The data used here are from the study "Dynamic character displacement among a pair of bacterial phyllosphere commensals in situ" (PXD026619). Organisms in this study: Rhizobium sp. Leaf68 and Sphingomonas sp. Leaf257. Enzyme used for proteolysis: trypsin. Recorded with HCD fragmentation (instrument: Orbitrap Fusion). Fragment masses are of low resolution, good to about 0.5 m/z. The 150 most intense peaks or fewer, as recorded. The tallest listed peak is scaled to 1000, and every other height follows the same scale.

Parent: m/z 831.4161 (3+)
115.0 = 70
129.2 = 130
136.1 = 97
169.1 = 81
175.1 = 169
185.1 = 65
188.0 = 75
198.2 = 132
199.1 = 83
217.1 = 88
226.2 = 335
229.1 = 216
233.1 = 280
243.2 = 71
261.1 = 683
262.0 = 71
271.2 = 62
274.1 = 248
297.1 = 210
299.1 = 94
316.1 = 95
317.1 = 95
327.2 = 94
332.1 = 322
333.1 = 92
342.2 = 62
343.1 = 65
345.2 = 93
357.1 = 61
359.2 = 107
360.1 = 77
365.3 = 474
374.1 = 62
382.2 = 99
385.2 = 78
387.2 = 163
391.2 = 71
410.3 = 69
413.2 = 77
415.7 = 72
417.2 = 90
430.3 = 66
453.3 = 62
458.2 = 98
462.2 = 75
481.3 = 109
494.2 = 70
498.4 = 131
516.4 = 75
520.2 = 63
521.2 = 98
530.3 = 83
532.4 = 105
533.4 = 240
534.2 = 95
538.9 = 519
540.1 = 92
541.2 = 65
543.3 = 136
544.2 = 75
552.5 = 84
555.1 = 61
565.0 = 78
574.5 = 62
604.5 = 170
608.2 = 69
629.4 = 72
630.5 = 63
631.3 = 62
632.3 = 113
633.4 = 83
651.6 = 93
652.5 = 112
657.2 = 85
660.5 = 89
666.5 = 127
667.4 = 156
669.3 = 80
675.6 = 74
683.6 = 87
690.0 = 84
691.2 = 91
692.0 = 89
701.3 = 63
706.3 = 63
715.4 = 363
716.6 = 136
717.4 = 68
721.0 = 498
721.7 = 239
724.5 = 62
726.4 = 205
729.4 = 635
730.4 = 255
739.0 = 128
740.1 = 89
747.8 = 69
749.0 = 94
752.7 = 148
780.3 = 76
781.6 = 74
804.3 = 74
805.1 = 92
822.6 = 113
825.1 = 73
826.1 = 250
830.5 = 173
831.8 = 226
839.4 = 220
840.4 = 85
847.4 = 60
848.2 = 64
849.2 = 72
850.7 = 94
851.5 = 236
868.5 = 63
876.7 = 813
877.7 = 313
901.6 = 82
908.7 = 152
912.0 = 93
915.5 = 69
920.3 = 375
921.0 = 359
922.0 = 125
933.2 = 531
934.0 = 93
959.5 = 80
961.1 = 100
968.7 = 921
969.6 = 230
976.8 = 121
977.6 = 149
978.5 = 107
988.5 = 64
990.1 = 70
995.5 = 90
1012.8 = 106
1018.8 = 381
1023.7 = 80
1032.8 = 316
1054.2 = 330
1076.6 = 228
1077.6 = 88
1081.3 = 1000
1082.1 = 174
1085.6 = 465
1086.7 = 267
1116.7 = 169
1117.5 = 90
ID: MEAPQALTFRFDPSATPVAASER
Estimated probability: 0.99
Chemical formula: C109H170N30O35S; Theoretical neutral mass: 2491.2166 Da; Mass error: +4.0 ppm; Explained intensity: 39%; Stretches of unproven order: M1-E2, F9-D12, S21-E22
What each peak is: 175.1: y1, 233.1: a2, 243.2: b2-H2O, 261.1: b2, 332.1: b3, 365.3: y7^2, 391.2: y3, 415.7: y8^2, 462.2: y4, 533.4: y5, 534.2: y5 13C, 543.3: y11^2, 632.3: y6, 721.0: y20^3, 729.4: y7, 730.4: y7 13C, 752.7: y14^2 or b13^2, 826.1: y15^2, 876.7: y16^2, 901.6: y9, 933.2: y17^2, 968.7: y18^2, 988.5: y10, 1032.8: y19^2, 1081.3: y20^2, 1085.6: y11, 1086.7: y11 13C, 1116.7: y21^2